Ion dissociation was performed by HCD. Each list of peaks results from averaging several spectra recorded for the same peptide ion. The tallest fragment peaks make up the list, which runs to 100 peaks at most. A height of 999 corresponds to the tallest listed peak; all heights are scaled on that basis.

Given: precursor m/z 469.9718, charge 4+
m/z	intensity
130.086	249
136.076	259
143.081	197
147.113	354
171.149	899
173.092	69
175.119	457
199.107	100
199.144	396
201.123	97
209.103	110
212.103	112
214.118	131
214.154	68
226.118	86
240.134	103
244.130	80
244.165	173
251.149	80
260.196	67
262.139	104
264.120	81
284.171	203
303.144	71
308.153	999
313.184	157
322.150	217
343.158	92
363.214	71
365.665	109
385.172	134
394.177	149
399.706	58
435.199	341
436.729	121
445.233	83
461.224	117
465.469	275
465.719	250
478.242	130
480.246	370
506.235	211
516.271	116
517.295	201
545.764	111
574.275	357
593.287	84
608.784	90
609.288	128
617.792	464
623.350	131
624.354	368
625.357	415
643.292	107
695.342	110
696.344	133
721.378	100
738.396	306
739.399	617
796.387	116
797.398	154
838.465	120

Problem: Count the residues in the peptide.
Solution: A total of 17 residues.

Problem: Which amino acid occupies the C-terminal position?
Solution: Arginine (R).

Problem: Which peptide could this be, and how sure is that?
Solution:
- YRDAHSGMSGPNAAMRR (near certain, 99%)

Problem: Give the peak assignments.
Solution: 617.792 y12(2+), 175.119 y1, 480.246 y9(2+), 574.275 y11(2+), 435.199 b3, 465.469 parent-H2O(4+), 136.076 imm. Y, 465.719 parent-NH3(4+), 322.150 b5(2+), 506.235 b4, 394.177 b7(2+), 385.172 b7-H2O(2+), 478.242 a4, 609.288 y12-H2O(2+) M+1, 436.729 y8(2+), 516.271 y4-NH3, 545.764 y10(2+), 365.665 b6(2+), 643.292 b5, 608.784 y12-H2O(2+), 445.233 y3-NH3, 303.144 b2-NH3, 399.706 y7-NH3(2+)

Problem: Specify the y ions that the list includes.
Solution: y1, y8, y9, y10, y11 and y12.